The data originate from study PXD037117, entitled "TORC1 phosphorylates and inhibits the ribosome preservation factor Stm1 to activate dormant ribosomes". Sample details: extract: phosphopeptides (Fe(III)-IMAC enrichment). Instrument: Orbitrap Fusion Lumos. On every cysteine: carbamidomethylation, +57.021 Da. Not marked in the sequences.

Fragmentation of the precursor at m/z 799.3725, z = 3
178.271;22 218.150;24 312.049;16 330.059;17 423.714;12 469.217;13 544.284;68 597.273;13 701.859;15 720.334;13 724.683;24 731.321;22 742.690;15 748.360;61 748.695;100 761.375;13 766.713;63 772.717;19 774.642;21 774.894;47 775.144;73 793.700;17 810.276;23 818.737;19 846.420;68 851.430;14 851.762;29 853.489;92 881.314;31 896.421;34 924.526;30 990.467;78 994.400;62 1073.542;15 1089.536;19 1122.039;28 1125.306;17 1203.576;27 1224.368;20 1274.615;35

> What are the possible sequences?
RGGDT[Phospho]QDAIKANVGNVQQMDAK (firm)

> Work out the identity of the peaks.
{"y(2)": 218.15, "b(5)-H3PO4": 469.22, "b(11)++": 597.27, "y(13)++": 701.86, "y(6)": 720.33, "precursor-H3PO4+++": 766.71, "precursor-NH3+++": 793.70, "b(7)": 810.28, "y(16)++": 851.43, "b(8)": 881.31, "b(9)-H3PO4": 896.42, "y(9)": 990.47, "b(9)": 994.40, "y(10)": 1089.54, "y(11)": 1203.58, "y(12)": 1274.62}

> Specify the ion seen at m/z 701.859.
You are looking at y(13)++ at m/z 701.859, which corresponds to the last 13 residues (KANVGNVQQMDAK), charge 2+.

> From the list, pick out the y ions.
y2, y6, y9, y10, y11, y12, y13 and y16.

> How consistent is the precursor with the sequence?
From the calculated m/z, 799.3723, an error of +0.2 ppm follows.